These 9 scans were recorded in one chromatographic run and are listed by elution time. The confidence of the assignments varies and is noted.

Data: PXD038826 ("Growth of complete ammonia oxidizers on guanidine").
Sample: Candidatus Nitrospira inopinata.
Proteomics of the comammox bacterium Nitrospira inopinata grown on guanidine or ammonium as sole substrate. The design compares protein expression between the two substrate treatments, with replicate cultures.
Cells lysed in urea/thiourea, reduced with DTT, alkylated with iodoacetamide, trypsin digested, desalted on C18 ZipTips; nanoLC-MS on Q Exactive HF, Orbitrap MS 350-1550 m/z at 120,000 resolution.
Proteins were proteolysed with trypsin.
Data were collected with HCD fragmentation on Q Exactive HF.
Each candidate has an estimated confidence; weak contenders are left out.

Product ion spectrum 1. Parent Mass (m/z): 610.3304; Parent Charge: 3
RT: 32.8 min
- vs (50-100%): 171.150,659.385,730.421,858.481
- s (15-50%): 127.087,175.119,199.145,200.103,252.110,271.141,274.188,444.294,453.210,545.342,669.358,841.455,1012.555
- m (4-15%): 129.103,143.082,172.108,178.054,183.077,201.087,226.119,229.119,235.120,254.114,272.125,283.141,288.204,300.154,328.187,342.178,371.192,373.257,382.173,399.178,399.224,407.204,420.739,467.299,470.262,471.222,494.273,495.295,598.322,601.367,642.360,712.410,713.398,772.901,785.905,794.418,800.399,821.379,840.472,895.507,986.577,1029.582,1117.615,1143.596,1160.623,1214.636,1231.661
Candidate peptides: no peptide assigned
Observed mass: 1827.969 Da

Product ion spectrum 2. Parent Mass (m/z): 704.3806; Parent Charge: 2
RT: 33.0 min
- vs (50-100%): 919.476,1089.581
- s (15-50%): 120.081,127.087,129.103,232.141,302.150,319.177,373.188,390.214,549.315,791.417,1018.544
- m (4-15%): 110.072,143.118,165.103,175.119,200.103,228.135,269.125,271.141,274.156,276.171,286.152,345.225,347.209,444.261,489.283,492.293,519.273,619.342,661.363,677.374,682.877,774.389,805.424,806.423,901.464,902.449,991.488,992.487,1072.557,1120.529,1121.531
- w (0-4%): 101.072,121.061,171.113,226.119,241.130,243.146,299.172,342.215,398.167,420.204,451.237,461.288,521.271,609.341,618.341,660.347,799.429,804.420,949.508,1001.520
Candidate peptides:
1. FK[+43.0058]AVQNQGFLGR, probability 0.50
2. [+43.0058]-FKAVQNQGFLGR, probability 0.40
Observed mass: 1406.747 Da
Ion assignments for the first candidate: 1089.58 y10, 919.48 y8, 120.08 immonium F, 1018.54 y9, 791.42 y7, 319.18 b2, 390.21 b3, 373.19 b3-NH3, 302.15 b2-NH3, 549.32 y5, 232.14 y2, 902.45 y8-NH3, 175.12 y1, 345.23 y3, 677.37 y6, 1072.56 y10-NH3, 228.14 int(VQ), 492.29 y4, 489.28 b4, 774.39 y7-NH3, 143.12 int(AV-CO), 660.35 y6-NH3, 171.11 int(AV), 243.15 int(K[+43.0058]A), 461.29 a4, 342.22 int(K[+43.0058]AV), 101.07 immonium Q, 299.17 int(AVQ), 1001.52 y9-NH3

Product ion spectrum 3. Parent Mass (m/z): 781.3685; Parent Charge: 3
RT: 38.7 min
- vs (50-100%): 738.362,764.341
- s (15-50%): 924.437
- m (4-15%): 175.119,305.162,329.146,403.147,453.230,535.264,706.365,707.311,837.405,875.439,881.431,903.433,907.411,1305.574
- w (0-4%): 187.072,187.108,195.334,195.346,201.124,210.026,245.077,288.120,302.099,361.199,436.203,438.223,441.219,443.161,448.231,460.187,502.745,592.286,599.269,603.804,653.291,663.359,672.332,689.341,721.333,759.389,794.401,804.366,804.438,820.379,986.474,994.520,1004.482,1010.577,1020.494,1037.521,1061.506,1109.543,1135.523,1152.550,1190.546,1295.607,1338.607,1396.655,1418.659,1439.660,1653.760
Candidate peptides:
1. GSQYRDPVTGEDISMK[+43.0058]SSWR, probability 0.90
Mass error: +3.4 ppm
Observed mass: 2341.084 Da
Ion assignments: 924.44 y7, 1305.57 b12, 903.43 b8, 535.26 y4, 175.12 y1, 907.41 y7-NH3, 706.37 y5, 707.31 b6, 403.15 int(TGED), 837.41 y6, 875.44 a8, 448.23 y3, 1004.48 b9, 302.10 int(GED), 689.34 y5-NH3, 1037.52 y8, 1190.55 b11, 820.38 y6-NH3, 361.20 y2, 1061.51 b10, 1152.55 y9, 288.12 int(TGE), 592.29 b5, 986.47 b9-H2O, 1135.52 y9-NH3, 653.29 b12++, 502.75 b9++, 1020.49 y8-NH3, 1418.66 b13, 804.37 b7, 1439.66 y12, 599.27 int(PVTGED), 1338.61 y11

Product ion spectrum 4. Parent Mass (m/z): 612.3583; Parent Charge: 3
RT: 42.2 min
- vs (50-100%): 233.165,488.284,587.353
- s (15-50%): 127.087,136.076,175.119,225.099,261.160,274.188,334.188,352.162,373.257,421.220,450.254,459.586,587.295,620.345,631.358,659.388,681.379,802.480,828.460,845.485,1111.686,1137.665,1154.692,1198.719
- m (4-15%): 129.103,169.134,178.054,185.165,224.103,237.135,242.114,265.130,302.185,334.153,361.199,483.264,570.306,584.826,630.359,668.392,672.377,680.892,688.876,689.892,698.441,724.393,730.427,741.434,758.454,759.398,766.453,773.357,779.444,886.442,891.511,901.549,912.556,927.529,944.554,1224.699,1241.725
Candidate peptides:
1. IFPVHSPIVSK[+43.0058]VDVVR, probability 0.90
Mass error: +3.6 ppm
Observed mass: 1834.053 Da
Ion assignments: 233.17 a2, 587.35 y5, 488.28 y4, 373.26 y3, 175.12 y1, 225.10 int(HS), 1154.69 y10, 828.46 y7-NH3, 845.49 y7, 421.22 int(PVHS), 334.19 int(PVH), 261.16 b2, 274.19 y2, 631.36 int(PVHSPI), 681.38 b6, 1137.67 y10-NH3, 1241.73 y11, 891.51 b8, 1224.70 y11-NH3, 779.44 y14-NH3++, 927.53 y8-NH3, 730.43 y13-H2O++, 944.55 y8, 689.89 y12++, 680.89 y12-H2O++, 237.14 int(VH), 741.43 y6-NH3, 758.45 y6

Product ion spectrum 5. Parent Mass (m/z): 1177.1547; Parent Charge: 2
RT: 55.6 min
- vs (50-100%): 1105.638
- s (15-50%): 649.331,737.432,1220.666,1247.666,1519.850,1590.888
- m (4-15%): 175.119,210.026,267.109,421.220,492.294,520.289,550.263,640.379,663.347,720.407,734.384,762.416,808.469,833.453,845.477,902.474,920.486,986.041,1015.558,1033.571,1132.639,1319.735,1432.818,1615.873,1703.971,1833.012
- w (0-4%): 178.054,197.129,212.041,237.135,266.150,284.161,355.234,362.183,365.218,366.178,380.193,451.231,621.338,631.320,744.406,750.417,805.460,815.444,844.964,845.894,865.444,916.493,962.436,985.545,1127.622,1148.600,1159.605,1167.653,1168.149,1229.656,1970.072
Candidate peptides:
1. VPSVHELASLVDPSIAPPGPTLR picked at isotope +1, probability 0.99
Observed mass: 2352.295 Da (M+1 peak)
Ion assignments: 1105.64 y11, 737.43 y7, 649.33 b6, 1519.85 y15, 1220.67 y12, 1247.67 b12, 1590.89 y16, 1319.74 y13, 762.42 b7, 833.45 b8, 1703.97 y17, 808.47 y8, 520.29 b5, 1015.56 b10-H2O, 1132.64 b11, 1033.57 b10, 1833.01 y18, 1432.82 y14, 902.47 b9-H2O, 492.29 a5, 550.26 int(PSVHE), 720.41 y7-NH3, 920.49 b9, 175.12 y1, 421.22 int(PSVH), 663.35 int(PSVHEL), 267.11 int(HE), 640.38 y6, 986.04 y19++ 13C, 1615.87 b16, 284.16 b3, 1168.15 precursor-NH3++, 1970.07 y19, 621.34 a6, 266.15 b3-H2O, 451.23 int(HELA), 985.55 y19++, 237.14 int(VH), 1229.66 b12-H2O, 366.18 int(VHE), 380.19 int(HEL), 631.32 b6-H2O, 362.18 int(HEL-H2O), 1167.65 precursor-H2O++, 805.46 a8, 197.13 b2, 365.22 b4-H2O, 744.41 b7-H2O, 815.44 b8-H2O

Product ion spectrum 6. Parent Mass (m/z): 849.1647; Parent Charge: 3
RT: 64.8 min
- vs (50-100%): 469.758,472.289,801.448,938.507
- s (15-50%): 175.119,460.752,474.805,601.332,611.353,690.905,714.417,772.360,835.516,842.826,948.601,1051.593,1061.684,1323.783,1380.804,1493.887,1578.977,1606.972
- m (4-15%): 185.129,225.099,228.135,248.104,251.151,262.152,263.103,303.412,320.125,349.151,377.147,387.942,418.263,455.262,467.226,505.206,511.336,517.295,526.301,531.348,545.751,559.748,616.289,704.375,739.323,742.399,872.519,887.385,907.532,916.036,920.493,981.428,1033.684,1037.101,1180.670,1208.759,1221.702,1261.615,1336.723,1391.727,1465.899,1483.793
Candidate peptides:
1. AILGRPQVLIFDGLIHSLEPSLR picked at isotope +1, probability 0.99
Observed mass: 2544.472 Da (M+1 peak)
Ion assignments: 801.45 y7, 938.51 y8, 469.76 y8++, 472.29 y4, 1323.78 b12, 1606.97 b15, 714.42 y6, 948.60 b9, 1493.89 b14, 1380.80 b13, 1051.59 y9, 1061.68 b10, 1578.98 a15, 474.81 b9++, 835.52 b8, 175.12 y1, 611.35 y11++, 460.75 y8-H2O++, 690.91 b13++, 601.33 y5, 842.83 precursor-H2O+++, 1037.10 b19++, 320.13 int(FDG), 1465.90 a14, 251.15 int(IH), 1483.79 y13, 1336.72 y12, 1221.70 y11, 511.34 b5, 185.13 b2, 418.26 b8++, 526.30 y9++, 916.04 b17++, 531.35 b10++, 225.10 int(HS), 872.52 b16++, 455.26 y4-NH3, 467.23 int(HSLE), 517.30 y9-H2O++, 920.49 y8-H2O, 1208.76 b11, 742.40 y13++, 1180.67 y21++, 1033.68 a10, 263.10 int(FD), 228.14 y4-NH3++

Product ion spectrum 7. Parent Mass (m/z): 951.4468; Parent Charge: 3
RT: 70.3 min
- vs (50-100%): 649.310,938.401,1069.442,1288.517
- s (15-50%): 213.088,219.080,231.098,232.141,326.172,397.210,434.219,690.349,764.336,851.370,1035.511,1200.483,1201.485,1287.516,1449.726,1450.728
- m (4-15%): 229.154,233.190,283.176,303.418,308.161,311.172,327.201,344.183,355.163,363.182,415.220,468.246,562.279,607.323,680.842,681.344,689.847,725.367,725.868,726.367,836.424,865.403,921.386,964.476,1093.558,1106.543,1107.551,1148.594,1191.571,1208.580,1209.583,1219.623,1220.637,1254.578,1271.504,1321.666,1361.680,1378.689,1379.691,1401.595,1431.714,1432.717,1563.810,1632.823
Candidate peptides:
1. ETIAAEDILHDLGAISMMSSDSQAMGR picked at isotope +3, probability 0.99
Observed mass: 2851.319 Da (M+3 peak)
Ion assignments: 938.40 y9, 649.31 y6, 1069.44 y10, 1288.52 y12 13C, 851.37 y8, 1287.52 y12, 1450.73 b14 13C, 232.14 y2, 326.17 b3-H2O, 1449.73 b14, 213.09 b2-H2O, 764.34 y7, 1201.49 y11 13C, 1200.48 y11, 434.22 y4, 231.10 b2, 397.21 b4-H2O, 690.35 b13++ 13C, 219.08 int(SM), 468.25 b5-H2O, 363.18 y3, 1209.58 b11 13C, 1321.67 b12, 1379.69 b13 13C, 689.85 b13++, 344.18 b3, 1378.69 b13, 681.34 b13-H2O++ 13C, 1432.72 b14-H2O 13C, 1208.58 b11, 415.22 b4, 726.37 b14++ 13C2, 1431.71 b14-H2O, 725.87 b14++ 13C, 562.28 y5, 680.84 b13-H2O++, 1093.56 b10, 725.37 b14++

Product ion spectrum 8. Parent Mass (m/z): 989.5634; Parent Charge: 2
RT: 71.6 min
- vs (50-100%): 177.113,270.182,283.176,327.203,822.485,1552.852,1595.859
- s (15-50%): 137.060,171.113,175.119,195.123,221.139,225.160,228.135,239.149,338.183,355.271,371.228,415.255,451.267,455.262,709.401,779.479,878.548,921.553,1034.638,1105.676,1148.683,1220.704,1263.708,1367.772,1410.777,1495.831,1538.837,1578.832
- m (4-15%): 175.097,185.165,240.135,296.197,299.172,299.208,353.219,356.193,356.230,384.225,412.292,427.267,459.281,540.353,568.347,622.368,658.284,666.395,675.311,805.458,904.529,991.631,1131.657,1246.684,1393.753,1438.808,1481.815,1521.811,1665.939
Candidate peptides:
1. LGVIGGAFDNLVLSK[+43.0058]LYR, probability 0.90
Mass error: +3.8 ppm
Observed mass: 1977.112 Da
Ion assignments: 270.18 b3, 327.20 int(NLV), 822.49 y6, 1595.86 y14, 921.55 y7, 709.40 y5, 1410.78 y11, 1263.71 y10, 1148.68 y9, 1578.83 y14-NH3, 171.11 b2, 1538.84 y13, 338.18 y2, 451.27 y3, 175.12 y1, 1034.64 y8, 228.14 int(NL), 1393.75 y11-NH3, 1481.82 y12, 299.17 int(IGGA), 622.37 y4, 1246.68 y10-NH3, 805.46 y6-NH3, 1521.81 y13-NH3, 1131.66 y9-NH3, 568.35 b7, 904.53 y7-NH3, 540.35 a7

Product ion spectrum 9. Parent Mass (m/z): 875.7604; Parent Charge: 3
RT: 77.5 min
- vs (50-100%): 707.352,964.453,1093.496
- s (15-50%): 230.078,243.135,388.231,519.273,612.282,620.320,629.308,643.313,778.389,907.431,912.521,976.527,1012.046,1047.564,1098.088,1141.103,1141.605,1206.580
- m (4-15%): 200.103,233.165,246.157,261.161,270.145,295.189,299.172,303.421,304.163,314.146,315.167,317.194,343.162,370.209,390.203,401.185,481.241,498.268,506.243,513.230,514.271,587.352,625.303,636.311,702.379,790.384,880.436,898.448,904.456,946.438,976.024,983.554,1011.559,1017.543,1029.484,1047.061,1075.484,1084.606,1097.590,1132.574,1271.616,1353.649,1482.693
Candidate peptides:
1. LANAQMPATMLEFLEGEASTMAAAR picked at isotope +1, probability 0.99
Observed mass: 2624.259 Da (M+1 peak)
Ion assignments: 964.45 y10, 1093.50 y11, 707.35 y7, 778.39 y8, 643.31 int(PATMLE), 629.31 b6, 620.32 y6, 907.43 y9, 612.28 b6-NH3, 1206.58 y12, 388.23 y4, 243.14 int(LE), 519.27 y5, 1271.62 b12, 1029.48 b10, 200.10 int(AQ), 317.19 y3, 498.27 b5, 370.21 b4, 898.45 b9, 1353.65 y13, 233.17 int(FL-CO), 246.16 y2, 299.17 b3, 1075.48 y11-H2O, 880.44 b9-H2O, 481.24 b5-NH3, 514.27 int(PATML), 261.16 int(FL), 390.20 int(LEF), 946.44 y10-H2O, 270.15 int(PAT), 1482.69 y14, 314.15 int(NAQ), 401.19 int(MPAT)